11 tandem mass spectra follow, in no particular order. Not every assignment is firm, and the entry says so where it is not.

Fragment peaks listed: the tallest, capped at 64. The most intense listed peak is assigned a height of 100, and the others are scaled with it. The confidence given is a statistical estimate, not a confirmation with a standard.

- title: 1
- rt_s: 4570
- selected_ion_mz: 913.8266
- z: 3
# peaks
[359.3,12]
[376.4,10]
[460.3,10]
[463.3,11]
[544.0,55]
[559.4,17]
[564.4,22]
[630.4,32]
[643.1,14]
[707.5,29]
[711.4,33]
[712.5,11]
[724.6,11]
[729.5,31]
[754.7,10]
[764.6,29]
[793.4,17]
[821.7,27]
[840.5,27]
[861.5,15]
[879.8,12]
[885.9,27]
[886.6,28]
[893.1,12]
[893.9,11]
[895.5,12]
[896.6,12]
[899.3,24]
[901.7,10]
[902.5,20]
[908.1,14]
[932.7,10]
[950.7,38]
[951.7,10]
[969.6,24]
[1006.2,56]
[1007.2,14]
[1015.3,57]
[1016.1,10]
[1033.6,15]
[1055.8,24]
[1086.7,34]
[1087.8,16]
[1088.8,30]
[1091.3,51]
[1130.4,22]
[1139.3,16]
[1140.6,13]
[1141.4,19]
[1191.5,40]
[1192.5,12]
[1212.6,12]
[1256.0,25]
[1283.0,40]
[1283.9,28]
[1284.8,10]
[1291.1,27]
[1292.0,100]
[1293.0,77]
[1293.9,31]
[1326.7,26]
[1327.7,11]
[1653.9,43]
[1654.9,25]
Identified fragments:
1015.3 → b14^2
1006.2 → y13^2
544.0 → b6^2
1091.3 → y15^2
1653.9 → y12
1191.5 → y17^2
950.7 → b13^2
1086.7 → b6
711.4 → y4
630.4 → b4
729.5 → b5
1088.8 → b15^2
707.5 → b9^2
764.6 → b10^2
821.7 → b11^2
885.9 → b12^2
840.5 → y5
1326.7 → y9
1654.9 → y12 iso1
1055.8 → y14^2
969.6 → y6
564.4 → y3
559.4 → b3
1139.3 → b16^2
1087.8 → b6 iso1
643.1 → b8^2
908.1 → parent-H2O^3
1212.6 → y8
359.3 → b1
463.3 → y2
712.5 → y4 iso1
1327.7 → y9 iso1
376.4 → y1
460.3 → b2
Candidate sequences:
  [+229.1629]-ETVAVK[+229.1629]PTENNEEEFTSK[+229.1629] (99%)
Chemical formula: C111[13C]12H198N25[15N]3O41 | Precursor mass error: -0.1 ppm | Taxon: Homo sapiens | Order taken from the database: P7-T8

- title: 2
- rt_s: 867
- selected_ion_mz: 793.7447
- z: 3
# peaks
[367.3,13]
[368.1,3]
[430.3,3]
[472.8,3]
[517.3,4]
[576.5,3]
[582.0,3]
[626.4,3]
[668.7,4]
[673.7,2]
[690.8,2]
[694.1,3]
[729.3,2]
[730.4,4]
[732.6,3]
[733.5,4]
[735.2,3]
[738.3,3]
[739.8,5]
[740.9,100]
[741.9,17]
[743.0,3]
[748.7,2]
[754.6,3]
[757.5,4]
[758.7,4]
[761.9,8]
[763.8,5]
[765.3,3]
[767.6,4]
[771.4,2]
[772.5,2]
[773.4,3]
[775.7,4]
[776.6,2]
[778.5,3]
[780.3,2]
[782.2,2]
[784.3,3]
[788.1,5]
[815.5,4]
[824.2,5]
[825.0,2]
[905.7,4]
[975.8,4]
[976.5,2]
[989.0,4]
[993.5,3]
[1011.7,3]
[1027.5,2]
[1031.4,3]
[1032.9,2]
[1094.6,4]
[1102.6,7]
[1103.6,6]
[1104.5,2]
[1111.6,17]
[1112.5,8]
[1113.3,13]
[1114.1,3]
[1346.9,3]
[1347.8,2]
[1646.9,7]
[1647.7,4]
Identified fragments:
1646.9 → b13
905.7 → y4
975.8 → y13^2
733.5 → y2
517.3 → b3
1647.7 → b13 iso1
732.6 → b5
430.3 → b2
993.5 → b7
582.0 → y6^2
Candidate sequences:
  [+229.1629]-AESSQTC[+57.0215]HSEQGDK[+229.1629]K[+229.1629] (99%)
Chemical formula: C89[13C]12H166N25[15N]3O35S | Precursor mass error: +0.8 ppm | Taxon: Homo sapiens | Order taken from the database: A1-E2, S4-Q5, T6-C7, H8-S9, E10-Q11, G12-D13

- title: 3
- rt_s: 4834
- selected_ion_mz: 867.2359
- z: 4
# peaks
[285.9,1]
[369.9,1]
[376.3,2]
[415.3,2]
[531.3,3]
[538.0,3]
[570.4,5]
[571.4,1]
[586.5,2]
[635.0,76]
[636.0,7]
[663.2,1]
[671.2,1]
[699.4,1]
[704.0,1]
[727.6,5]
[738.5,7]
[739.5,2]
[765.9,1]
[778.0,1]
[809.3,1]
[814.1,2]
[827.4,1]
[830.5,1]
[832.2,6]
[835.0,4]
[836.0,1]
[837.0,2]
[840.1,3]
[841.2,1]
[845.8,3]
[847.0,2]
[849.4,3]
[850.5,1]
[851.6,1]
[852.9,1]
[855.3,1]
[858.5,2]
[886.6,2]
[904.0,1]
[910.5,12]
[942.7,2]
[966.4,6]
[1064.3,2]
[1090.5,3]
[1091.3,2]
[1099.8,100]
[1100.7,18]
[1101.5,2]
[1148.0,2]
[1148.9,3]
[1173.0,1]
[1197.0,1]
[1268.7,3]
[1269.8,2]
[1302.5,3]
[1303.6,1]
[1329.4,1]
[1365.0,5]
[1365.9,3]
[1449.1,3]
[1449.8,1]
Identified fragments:
1099.8 → b19^2
635.0 → y11^2
910.5 → b25^3
738.5 → y5
570.4 → y3
1365.0 → b25^2
1090.5 → b19-H2O^2
1449.1 → b27^2
1268.7 → y11
538.0 → y9^2
586.5 → y10^2
814.1 → y15^2
1064.3 → b18^2
739.5 → y5 iso1
1269.8 → y11 iso1
571.4 → y3 iso1
Candidate sequences:
  [+229.1629]-EEGK[+229.1629]GPVAVTGASTPEGTAPPPPAAPAPPK[+229.1629] (90%)
Chemical formula: C147[13C]12H256N35[15N]3O47 | Precursor mass error: +0.6 ppm | Taxon: Homo sapiens | Order taken from the database: E1-P15, E16-T18, P22-A25, P26-A27, P28-K30

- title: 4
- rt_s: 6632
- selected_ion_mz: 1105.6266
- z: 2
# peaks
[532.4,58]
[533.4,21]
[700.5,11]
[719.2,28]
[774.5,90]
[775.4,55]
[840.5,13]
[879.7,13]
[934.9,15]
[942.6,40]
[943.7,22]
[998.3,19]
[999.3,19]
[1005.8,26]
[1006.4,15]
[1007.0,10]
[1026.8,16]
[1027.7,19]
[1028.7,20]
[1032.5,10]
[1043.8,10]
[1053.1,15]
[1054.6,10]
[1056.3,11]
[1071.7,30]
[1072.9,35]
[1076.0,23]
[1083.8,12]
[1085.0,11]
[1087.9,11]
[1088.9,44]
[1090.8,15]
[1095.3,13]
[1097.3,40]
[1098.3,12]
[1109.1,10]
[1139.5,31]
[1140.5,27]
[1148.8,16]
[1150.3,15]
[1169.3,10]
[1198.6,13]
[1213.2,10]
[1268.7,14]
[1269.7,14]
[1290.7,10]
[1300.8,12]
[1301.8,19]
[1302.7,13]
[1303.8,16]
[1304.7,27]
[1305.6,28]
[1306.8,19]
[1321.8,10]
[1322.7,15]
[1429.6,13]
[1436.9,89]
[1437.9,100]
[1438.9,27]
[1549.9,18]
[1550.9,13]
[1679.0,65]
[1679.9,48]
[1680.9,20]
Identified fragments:
1437.9 → b8 iso1
774.5 → y6
1436.9 → b8
1679.0 → b10
532.4 → y4
775.4 → y6 iso1
1679.9 → b10 iso1
942.6 → b4
1139.5 → y9
1071.7 → b5
1305.6 → b7-NH3 iso1
1304.7 → b7-NH3
1140.5 → y9 iso1
943.7 → b4 iso1
533.4 → y4 iso1
1549.9 → b9
1303.8 → b7-H2O
1268.7 → y10
1550.9 → b9 iso1
700.5 → b2
1054.6 → b5-NH3
1321.8 → b7
1043.8 → a5
Candidate sequences:
  [+229.1629]-LK[+229.1629]LEESYDLEPFLR (99%)
Chemical formula: C97[13C]8H166N20[15N]2O29 | Precursor mass error: -0.6 ppm | Taxon: Homo sapiens | Order taken from the database: L1-K2, L3-E4, S6-Y7, P11-R14

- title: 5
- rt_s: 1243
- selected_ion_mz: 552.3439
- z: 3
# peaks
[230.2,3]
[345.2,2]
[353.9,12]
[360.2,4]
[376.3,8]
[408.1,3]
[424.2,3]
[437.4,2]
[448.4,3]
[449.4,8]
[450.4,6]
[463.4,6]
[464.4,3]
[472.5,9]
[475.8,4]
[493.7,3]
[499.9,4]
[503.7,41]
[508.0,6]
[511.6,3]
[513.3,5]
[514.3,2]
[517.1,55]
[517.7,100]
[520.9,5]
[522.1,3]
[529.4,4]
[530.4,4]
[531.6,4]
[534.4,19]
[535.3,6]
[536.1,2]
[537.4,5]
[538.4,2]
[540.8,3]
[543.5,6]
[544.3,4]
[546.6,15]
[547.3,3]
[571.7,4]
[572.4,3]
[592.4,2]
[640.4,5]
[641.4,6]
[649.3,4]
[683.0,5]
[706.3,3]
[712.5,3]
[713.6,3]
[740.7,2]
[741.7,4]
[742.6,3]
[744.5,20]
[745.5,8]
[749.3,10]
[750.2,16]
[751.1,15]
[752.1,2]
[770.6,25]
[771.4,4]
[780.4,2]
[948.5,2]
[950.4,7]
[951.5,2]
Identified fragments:
546.6 → parent-H2O^3
472.5 → b4^2
376.3 → y1
641.4 → y3
513.3 → y2
712.5 → y4
Candidate sequences:
  [+229.1629]-K[+229.1629]NLEAQHK[+229.1629] (90%)
Chemical formula: C65[13C]12H130N17[15N]3O19 | Precursor mass error: -2.2 ppm | Taxon: Homo sapiens | Order taken from the database: K1-E4

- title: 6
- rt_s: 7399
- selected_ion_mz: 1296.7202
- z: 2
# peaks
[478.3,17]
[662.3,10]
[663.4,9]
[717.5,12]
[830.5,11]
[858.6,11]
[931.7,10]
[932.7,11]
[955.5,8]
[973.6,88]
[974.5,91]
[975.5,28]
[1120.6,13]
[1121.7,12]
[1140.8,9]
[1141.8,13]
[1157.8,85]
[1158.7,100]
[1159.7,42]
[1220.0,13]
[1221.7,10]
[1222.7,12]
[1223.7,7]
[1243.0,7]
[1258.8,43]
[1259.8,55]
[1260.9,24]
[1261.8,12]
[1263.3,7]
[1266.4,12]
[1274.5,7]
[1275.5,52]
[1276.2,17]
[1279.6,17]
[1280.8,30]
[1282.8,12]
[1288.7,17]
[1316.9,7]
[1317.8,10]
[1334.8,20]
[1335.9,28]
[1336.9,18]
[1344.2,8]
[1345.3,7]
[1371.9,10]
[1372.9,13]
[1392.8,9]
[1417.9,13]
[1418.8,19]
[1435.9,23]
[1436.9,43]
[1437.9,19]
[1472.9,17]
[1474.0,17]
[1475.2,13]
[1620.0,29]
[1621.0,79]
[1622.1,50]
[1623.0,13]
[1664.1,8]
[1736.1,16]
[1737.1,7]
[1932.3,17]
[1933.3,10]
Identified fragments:
973.6 → b7
1157.8 → y8
1258.8 → y9
1620.0 → y12
1435.9 → b11
1334.8 → b10
1472.9 → y11
1474.0 → y11 iso1
478.3 → b2
1120.6 → b8
717.5 → y4
830.5 → y5 or a6
858.6 → b6
1221.7 → b9
1371.9 → y10
662.3 → b4
931.7 → y6
955.5 → b7-H2O
1316.9 → b10-H2O
Candidate sequences:
  [+229.1629]-FTPSPVDFTITPETLQNVK[+229.1629] (99%)
Chemical formula: C114[13C]8H192N24[15N]2O35 | Precursor mass error: +0.2 ppm | Taxon: Homo sapiens | Order taken from the database: F1-T2, P3-S4, P5-V6, P12-E13, T14-L15, Q16-K19

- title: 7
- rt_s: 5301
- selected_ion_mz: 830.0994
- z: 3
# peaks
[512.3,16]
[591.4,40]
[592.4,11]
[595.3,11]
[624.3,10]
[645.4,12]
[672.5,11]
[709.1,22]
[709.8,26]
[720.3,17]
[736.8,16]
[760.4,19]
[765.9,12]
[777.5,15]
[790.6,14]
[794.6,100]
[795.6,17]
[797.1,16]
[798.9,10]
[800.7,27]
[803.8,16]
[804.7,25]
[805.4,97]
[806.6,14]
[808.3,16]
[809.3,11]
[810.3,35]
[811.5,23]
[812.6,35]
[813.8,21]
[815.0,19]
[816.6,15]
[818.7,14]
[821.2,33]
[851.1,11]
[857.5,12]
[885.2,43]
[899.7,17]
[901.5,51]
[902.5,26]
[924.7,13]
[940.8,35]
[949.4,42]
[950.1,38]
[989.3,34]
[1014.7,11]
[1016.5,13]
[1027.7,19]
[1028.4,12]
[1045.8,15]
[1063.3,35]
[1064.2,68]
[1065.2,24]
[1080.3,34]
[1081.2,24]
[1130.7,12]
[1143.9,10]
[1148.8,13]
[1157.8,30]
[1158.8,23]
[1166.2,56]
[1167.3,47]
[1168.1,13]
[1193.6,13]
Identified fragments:
794.6 → b9^2
901.5 → y7
885.2 → y12^2
949.4 → y13^2
591.4 → b3
989.3 → b12^2
1080.3 → y15^2 or b14-H2O^2
1157.8 → b15^2
902.5 → y7 iso1
720.3 → b4
512.3 → y4
736.8 → b8^2
1045.8 → b13^2
816.6 → y11^2
924.7 → b11^2
1016.5 → y8
857.5 → b5
851.1 → b10^2
592.4 → b3 iso1
672.5 → b7^2
Candidate sequences:
  [+229.1629]-VFDEHK[+229.1629]EEDLFELSHR (99%)
Chemical formula: C106[13C]8H172N26[15N]2O34 | Precursor mass error: -1.5 ppm | Taxon: Homo sapiens | Order taken from the database: V1-D3, K6-E7, S14-H15

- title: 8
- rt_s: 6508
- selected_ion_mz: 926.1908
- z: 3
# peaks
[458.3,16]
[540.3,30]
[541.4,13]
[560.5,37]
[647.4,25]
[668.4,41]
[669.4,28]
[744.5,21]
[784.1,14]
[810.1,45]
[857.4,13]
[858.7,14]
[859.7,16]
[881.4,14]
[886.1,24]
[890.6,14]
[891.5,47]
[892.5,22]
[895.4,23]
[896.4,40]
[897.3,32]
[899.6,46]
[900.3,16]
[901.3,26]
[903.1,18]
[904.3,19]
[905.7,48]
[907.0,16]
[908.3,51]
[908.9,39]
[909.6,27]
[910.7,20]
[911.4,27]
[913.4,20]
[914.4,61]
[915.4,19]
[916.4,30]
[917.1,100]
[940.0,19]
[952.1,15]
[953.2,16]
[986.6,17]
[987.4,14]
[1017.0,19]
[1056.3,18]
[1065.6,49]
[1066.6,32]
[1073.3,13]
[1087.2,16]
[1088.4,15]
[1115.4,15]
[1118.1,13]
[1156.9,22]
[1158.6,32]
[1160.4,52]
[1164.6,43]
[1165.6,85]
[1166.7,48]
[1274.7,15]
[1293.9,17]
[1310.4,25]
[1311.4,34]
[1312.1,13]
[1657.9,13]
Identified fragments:
1165.6 → b18^2
1160.4 → y18^2
1065.6 → b16^2
810.1 → y11^2
896.4 → y13^2
560.5 → y6^2
1158.6 → b9
540.3 → y11^3
647.4 → y4
744.5 → b5 or y5-H2O
1017.0 → y15^2
986.6 → b7
458.3 → b2
1115.4 → b17^2
858.7 → y12-H2O^2
857.4 → b6
1657.9 → b14
Candidate sequences:
  [+229.1629]-LDSAQLEGDLSLADK[+229.1629]DVTAK[+229.1629] (90%)
Chemical formula: C112[13C]12H209N26[15N]3O41 | Precursor mass error: +1.1 ppm | Taxon: Homo sapiens | Order taken from the database: L1-D2, S3-Q5, G8-D9, L10-D14, K15-D16, A19-K20

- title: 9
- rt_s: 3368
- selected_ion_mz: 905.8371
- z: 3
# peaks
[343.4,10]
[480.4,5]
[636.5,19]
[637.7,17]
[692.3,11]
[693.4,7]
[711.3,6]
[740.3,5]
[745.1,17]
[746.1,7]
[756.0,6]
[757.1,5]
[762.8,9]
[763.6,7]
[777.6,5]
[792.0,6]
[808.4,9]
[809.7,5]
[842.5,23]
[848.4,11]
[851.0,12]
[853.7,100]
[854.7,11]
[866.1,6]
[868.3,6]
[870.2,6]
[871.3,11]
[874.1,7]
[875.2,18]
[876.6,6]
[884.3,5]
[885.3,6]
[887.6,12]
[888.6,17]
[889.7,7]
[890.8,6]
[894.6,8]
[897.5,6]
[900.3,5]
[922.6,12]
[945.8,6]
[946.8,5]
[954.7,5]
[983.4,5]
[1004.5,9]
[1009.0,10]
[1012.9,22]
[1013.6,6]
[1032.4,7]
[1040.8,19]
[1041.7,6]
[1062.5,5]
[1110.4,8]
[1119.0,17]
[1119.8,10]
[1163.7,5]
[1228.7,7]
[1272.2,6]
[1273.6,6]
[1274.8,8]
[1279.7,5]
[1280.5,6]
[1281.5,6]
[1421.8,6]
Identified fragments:
1012.9 → y14^2
636.5 → y3
1040.8 → b15^2
1119.0 → y16^2
745.1 → b9^2
692.3 → b4
343.4 → b1
808.4 → y5
954.7 → b13^2
480.4 → b2
1163.7 → b6
Candidate sequences:
  [+229.1629]-LHPDK[+229.1629]NPNNPNAHGDFLK[+229.1629] (99%)
Chemical formula: C113[13C]12H194N31[15N]3O33 | Precursor mass error: +1.2 ppm | Taxon: Homo sapiens | Order taken from the database: P3-D4, K5-N6, P7-N9, P10-H13, G14-D15, F16-K18

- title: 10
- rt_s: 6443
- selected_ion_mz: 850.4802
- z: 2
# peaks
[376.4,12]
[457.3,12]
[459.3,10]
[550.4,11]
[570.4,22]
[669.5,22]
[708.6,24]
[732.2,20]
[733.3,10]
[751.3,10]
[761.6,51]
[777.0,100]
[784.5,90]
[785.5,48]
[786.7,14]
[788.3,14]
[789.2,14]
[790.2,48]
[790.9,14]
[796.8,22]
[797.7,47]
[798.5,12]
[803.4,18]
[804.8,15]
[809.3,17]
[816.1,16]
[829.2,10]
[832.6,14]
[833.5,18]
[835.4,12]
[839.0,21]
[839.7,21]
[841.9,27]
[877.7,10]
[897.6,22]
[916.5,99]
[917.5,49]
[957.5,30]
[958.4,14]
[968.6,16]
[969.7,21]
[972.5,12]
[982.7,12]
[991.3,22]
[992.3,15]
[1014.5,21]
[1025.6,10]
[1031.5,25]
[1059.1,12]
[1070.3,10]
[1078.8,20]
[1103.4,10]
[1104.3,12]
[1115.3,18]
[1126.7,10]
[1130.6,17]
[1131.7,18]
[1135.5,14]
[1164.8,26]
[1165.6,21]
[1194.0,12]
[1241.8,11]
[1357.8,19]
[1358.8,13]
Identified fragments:
916.5 → y9
784.5 → b5
917.5 → y9 iso1
785.5 → b5 iso1
1031.5 → y10
570.4 → b3
897.6 → b6
669.5 → b4
1014.5 → y10-NH3
1357.8 → y13
803.4 → y8
1130.6 → y11
968.6 → b7
1358.8 → y13 iso1
457.3 → b2
1241.8 → b10
459.3 → y4
1025.6 → b8
Candidate sequences:
  [+229.1629]-LNLVDLAGSENIGR (99%)
Chemical formula: C70[13C]4H127N20[15N]O24 | Precursor mass error: -0.5 ppm | Taxon: Homo sapiens | Order taken from the database: S9-E10, N11-R14

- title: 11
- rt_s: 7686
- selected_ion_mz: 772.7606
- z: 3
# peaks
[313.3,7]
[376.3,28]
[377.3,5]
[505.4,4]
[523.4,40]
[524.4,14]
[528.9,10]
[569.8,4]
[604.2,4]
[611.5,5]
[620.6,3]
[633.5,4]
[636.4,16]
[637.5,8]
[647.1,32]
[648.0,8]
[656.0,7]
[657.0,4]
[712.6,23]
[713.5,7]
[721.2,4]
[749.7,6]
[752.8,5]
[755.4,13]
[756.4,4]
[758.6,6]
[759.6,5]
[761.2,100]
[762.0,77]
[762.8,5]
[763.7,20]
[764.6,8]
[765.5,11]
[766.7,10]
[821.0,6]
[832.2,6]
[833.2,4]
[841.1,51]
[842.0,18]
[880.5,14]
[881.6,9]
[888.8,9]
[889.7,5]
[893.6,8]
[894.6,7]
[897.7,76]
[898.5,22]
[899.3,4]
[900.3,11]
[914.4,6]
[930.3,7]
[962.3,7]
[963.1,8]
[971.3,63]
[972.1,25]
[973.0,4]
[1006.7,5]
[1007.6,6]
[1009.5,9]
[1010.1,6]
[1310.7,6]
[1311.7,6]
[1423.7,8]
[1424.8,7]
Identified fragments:
897.7 → b15^2
971.3 → b16^2
841.1 → b14^2
523.4 → y2
647.1 → b11-H2O^2
376.3 → y1
712.6 → b12^2
636.4 → y3
524.4 → y2 iso1
880.5 → b6
765.5 → y4
881.6 → b6 iso1
637.5 → y3 iso1
893.6 → y5
1423.7 → b12
656.0 → b11^2
1424.8 → b12 iso1
1310.7 → b11
1311.7 → b11 iso1
1006.7 → y6
569.8 → b9^2
633.5 → y9^2
505.4 → y2-H2O
Candidate sequences:
  [+229.1629]-M[+15.9949]AATFIGNSTAIQELFK[+229.1629] (40%)
  [+229.1629]-MSATFIGNSTAIQELFK[+229.1629] (25%)
  [+229.1629]-MASTFIGNSTAIQELFK[+229.1629] (25%)

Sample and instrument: organism=Homo sapiens. Recorded for this sample: material: GFP-trap pulldown from cultured cells; treatment: GFP-trap pull-down; method: TMT 10plex, high-pH fractionated, SPS-MS3, Proteome Discoverer result file. Protease: trypsin. Fragmentation by CID. Expect fragment mass errors of up to 0.5 m/z.